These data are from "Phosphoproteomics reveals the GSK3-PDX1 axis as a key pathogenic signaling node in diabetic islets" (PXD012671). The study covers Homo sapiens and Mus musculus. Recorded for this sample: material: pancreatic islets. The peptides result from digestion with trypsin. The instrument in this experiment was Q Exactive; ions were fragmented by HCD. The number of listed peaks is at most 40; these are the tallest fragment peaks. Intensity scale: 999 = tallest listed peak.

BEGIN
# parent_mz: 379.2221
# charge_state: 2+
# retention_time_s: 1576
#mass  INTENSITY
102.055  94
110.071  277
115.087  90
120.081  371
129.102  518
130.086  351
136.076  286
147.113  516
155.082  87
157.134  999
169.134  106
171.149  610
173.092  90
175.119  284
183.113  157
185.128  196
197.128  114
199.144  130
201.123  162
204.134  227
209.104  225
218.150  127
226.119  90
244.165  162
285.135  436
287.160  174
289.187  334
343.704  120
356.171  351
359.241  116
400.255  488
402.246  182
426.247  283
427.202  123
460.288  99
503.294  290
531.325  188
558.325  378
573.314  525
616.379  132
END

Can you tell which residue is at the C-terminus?
K, that is, lysine.

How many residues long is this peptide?
The peptide is 7 residues long.

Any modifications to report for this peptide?
No, there is none to report.

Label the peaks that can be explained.
157.134 a2, 573.314 y5, 129.102 y1-H2O, 147.113 y1, 285.135 internal-FH, 120.081 F immonium, 356.171 internal-FHA, 130.086 y1-NH3, 289.187 y3, 426.247 y4, 110.071 H immonium, 209.104 internal-HA, 185.128 b2, 287.160 y5++, 201.123 y2-NH3, 218.150 y2, 343.704 y6++

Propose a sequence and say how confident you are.
ALFHAAK
Estimated confidence: firm
Could also be: none

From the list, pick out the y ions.
y1, y2, y3, y4, y5 and y6.

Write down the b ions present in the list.
b2.

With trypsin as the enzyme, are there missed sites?
None were missed.